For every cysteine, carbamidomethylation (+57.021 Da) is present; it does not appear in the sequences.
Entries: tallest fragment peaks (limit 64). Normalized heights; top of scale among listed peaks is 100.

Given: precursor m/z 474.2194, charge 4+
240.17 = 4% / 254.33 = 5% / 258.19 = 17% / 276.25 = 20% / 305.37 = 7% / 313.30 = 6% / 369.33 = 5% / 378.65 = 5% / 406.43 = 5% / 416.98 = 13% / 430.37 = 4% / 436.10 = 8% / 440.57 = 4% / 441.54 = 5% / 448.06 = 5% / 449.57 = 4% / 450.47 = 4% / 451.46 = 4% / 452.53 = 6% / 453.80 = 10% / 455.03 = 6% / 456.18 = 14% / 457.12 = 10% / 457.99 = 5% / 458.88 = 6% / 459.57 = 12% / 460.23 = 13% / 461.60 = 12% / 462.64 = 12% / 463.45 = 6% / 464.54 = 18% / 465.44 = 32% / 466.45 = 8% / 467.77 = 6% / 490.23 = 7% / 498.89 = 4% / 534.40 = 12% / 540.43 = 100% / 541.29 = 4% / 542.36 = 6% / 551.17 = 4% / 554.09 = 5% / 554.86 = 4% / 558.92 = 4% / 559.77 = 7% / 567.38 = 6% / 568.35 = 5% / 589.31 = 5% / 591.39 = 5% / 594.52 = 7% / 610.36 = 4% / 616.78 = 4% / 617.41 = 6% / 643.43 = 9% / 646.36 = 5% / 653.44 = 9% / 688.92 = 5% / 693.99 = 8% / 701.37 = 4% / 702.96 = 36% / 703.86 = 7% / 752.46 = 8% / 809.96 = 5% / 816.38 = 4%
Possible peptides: {"LKHDDSDNAHDGVVDEK": "99%"}
Modified residues: none
Elemental formula: C77H120N24O32
Theoretical neutral mass: 1892.8500 Da
Bonds covered: 6 of 16
Observed mass: 1892.848 Da
Order not shown by the fragments: L1-D5, S6-D11, E16-K17
Fragment matches: 276.25 y2 | 490.23 y4 | 589.31 y5 | 646.36 y6 | 643.43 y12++ | 416.98 b11+++ | 653.44 b12++ | 702.96 b13++ | 752.46 b14++ | 540.43 b15+++ | 258.19 y2-H2O

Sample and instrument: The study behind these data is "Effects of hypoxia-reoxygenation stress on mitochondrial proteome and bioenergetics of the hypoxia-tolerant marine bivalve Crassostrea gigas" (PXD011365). This one is from Magallana gigas. Sample conditions: material: gill mitochondria; extract: phosphoprotein-enriched mitochondrial proteins. The protease used was trypsin. Fragment tolerance: 0.5 m/z.